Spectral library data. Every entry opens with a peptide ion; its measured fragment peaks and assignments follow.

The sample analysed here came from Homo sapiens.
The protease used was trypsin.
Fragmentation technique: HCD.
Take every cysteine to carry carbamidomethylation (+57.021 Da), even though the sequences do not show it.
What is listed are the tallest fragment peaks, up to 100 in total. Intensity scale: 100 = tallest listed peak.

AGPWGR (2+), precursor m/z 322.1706
(110.072,2)
(120.081,8)
(125.072,3)
(127.087,12) <internal-GP-CO>
(129.066,10) <b2>
(129.103,3)
(149.024,2)
(155.082,8) <internal-GP>
(156.139,4)
(158.093,2) <y1-NH3>
(159.092,5) <immonium W>
(175.120,9) <y1>
(196.966,2)
(201.101,2)
(215.114,2) <y2-NH3>
(230.011,4)
(232.141,28) <y2>
(256.004,2)
(256.145,7) <internal-PW-CO>
(258.141,100) <y4++>
(278.139,2) <y5-NH3++>
(284.140,5) <internal-PW>
(286.652,12) <y5++>
(341.163,2) <internal-GPW>
(358.188,1)
(384.167,2)
(401.195,3) <y3-NH3>
(418.221,93) <y3>
(497.269,1)
(498.251,2) <y4-NH3>
(515.275,35) <y4>
(572.296,14) <y5>
Confidence in the match: 99%

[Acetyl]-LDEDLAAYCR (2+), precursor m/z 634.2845
(110.071,5)
(110.096,3)
(112.087,3) <immonium R-NH3>
(115.086,3)
(119.049,3)
(120.081,4)
(128.107,88) <a1>
(129.102,11)
(130.086,3)
(133.043,12) <immonium C(cam)>
(136.076,49) <immonium Y>
(141.102,5)
(147.113,4)
(153.139,4)
(158.093,8) <y1-NH3>
(159.092,3)
(169.097,5)
(169.134,5)
(174.092,3)
(175.090,4)
(175.119,39) <y1>
(178.065,6)
(181.134,4)
(185.166,4)
(197.129,17)
(199.144,3)
(201.123,5) <internal-DL-CO>
(203.085,2)
(204.081,3)
(207.113,3)
(215.139,9)
(217.083,3) <internal-DE-CO>
(219.113,61)
(225.124,12)
(229.119,4) <internal-DL>
(230.081,3)
(232.076,4)
(243.134,25) <a2>
(245.077,12) <internal-DE>
(249.102,3)
(253.118,27) <b2-H2O>
(258.146,3)
(267.116,44)
(271.129,48) <b2>
(288.204,3)
(295.111,13)
(300.156,3) <internal-DLA>
(301.096,6)
(318.123,21) <y2-NH3>
(321.070,3)
(321.156,9)
(324.101,6) <internal-YC>
(335.150,10) <y2>
(338.182,5)
(340.151,4)
(341.128,3)
(342.094,3) <internal-DED-H2O>
(360.104,10) <internal-DED>
(366.149,4)
(371.194,3) <internal-DLAA>
(382.161,5) <b3-H2O>
(392.107,4)
(392.194,6)
(400.171,14) <b3>
(402.115,3)
(411.189,3)
(451.267,6)
(477.245,5)
(479.178,3)
(480.258,3)
(481.186,12) <y3-NH3>
(497.188,9) <b4-H2O>
(498.213,25) <y3>
(506.272,4)
(515.199,44) <b4>
(520.288,3)
(552.225,5) <y4-NH3>
(562.334,8)
(569.250,50) <y4>
(580.346,37)
(623.263,3) <y5-NH3>
(628.283,5) <b5>
(640.287,100) <y5>
(699.317,2) <b6>
(740.376,11)
(753.371,63) <y6>
(822.422,3)
(823.417,3)
(868.398,42) <y7>
(900.408,13)
(971.444,33)
(979.430,8) <y8-H2O>
(997.441,48) <y8>
(1022.495,3)
(1023.510,5)
(1094.453,3) <y9-H2O>
(1102.482,6)
(1104.475,3)
(1112.467,45) <y9>
(1154.467,3)
Confidence in the match: 99%